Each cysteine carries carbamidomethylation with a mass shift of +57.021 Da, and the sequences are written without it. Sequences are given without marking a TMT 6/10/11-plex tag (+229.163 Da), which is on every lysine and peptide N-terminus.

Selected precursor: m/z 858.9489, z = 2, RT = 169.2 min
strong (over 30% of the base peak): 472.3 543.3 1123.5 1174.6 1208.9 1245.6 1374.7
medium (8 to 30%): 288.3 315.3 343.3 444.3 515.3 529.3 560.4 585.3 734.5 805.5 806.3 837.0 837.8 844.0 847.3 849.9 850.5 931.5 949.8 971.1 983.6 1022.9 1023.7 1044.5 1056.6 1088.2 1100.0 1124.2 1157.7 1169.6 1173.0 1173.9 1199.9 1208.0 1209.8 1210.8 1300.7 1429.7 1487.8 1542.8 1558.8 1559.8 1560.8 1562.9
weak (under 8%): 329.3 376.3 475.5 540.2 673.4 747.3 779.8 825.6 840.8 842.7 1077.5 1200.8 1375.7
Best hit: LEAPSQQWMELR
Probability: 99%
Other contenders: none found
Modified residues: only the fixed ones
Formula: C73[13C]4H122N19[15N]O22S
Intensity explained: 45%
Bonds covered: 9 of 11
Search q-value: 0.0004
Order taken from the database: S5-Q7
Fragment ions:
| m/z | ion |
|---|---|
| 288.3 | y(2) |
| 734.5 | y(5) |
| 1077.5 | y(8) |
| 1174.6 | y(9) |
| 1245.6 | y(10) |
| 1374.7 | y(11) |
| 343.3 | b(1) |
| 472.3 | b(2) |
| 543.3 | b(3) |
| 983.6 | b(7) |
| 1169.6 | b(8) |
| 1300.7 | b(9) |
| 1429.7 | b(10) |
| 1542.8 | b(11) |
| 315.3 | a(1) |
| 444.3 | a(2) |
| 515.3 | a(3) |
| 849.9 | precursor-H2O 2+ |
| 1375.7 | y(11) M+1 |

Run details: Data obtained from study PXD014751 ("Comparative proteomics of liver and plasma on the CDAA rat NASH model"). The sample is from Rattus norvegicus. Sample details: strain: Han Wistar (RjHan:WI); time: 12 weeks on diet; diet: CDAA and CSAA animals mixed in one TMT plex. Proteolytic enzyme: trypsin. Spectra from Orbitrap Fusion Lumos, fragmentation method CID. Fragment tolerance: 0.5 m/z.